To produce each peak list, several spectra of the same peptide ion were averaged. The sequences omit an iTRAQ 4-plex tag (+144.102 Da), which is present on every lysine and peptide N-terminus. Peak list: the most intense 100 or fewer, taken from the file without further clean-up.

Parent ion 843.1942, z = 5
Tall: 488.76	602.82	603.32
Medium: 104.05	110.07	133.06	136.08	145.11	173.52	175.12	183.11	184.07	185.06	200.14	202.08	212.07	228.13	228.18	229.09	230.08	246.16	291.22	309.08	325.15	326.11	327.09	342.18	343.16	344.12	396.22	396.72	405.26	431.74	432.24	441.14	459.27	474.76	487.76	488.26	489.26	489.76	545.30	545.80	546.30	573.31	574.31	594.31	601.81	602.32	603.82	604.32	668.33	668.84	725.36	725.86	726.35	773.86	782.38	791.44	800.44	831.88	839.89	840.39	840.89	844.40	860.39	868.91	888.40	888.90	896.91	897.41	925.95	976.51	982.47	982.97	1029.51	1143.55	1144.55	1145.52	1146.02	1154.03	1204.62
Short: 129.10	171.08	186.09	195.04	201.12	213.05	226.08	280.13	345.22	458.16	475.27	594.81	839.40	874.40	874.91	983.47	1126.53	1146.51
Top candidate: NKMEANLDMNNDNINNDNINNDHLNNDNINNVAR [secure]
Molecular formula: C162[13C]6H271N57[15N]2O64S2; Explained intensity: 74%; Order not shown by the fragments: N1-E4, N15-D17, N18-I19, N20-L24, N26-D27, N28-I29
Peak labels: 175.12 (y(1)); 246.16 (y(2)); 345.22 (y(3)); 459.27 (y(4)); 573.31 (y(5)); 800.44 (y(7)); 1029.51 (y(9)); 1143.55 (y(10)); 868.91 (y(15)++); 982.47 (y(17)++); 1154.03 (y(20)++); 791.44 (b(4)); 396.22 (b(4)++); 431.74 (b(5)++); 976.51 (b(6)); 488.76 (b(6)++); 545.30 (b(7)++); 1204.62 (b(8)); 602.82 (b(8)++); 668.33 (b(9)++); 725.36 (b(10)++); 782.38 (b(11)++); 839.89 (b(12)++); 896.91 (b(13)++); 1126.53 (y(10)-NH3); 860.39 (y(15)-NH3++); 594.31 (b(8)-NH3++); 773.86 (b(11)-NH3++); 888.40 (b(13)-NH3++); 186.09 (internal AN); 200.14 (internal NL-CO); 202.08 (internal ND-CO); 228.13 (internal NL); 229.09 (internal NN); 230.08 (internal ND); 342.18 (internal NIN); 343.16 (internal NLD); 344.12 (internal NND); 458.16 (internal NNDN); 604.32 (internal KMEA); 104.05 (immonium M); 110.07 (immonium H); 145.11 (intact tag); 396.72 (b(4)++ M+1); 432.24 (b(5)++ M+1); 489.26 (b(6)++ M+1); 489.76 (b(6)++ M+2); 545.80 (b(7)++ M+1); 546.30 (b(7)++ M+2); 574.31 (y(5) M+1); 594.81 (b(8)-NH3++ M+1); 603.32 (b(8)++ M+1); 603.82 (b(8)++ M+2); 668.84 (b(9)++ M+1); 725.86 (b(10)++ M+1); 726.35 (b(10)++ M+2); 840.39 (b(12)++ M+1); 840.89 (b(12)++ M+2); 888.90 (b(13)-NH3++ M+1); 897.41 (b(13)++ M+1); 982.97 (y(17)++ M+1); 983.47 (y(17)++ M+2); 1144.55 (y(10) M+1)

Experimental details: Species of origin: Plasmodium falciparum. Method used for fragmentation: HCD.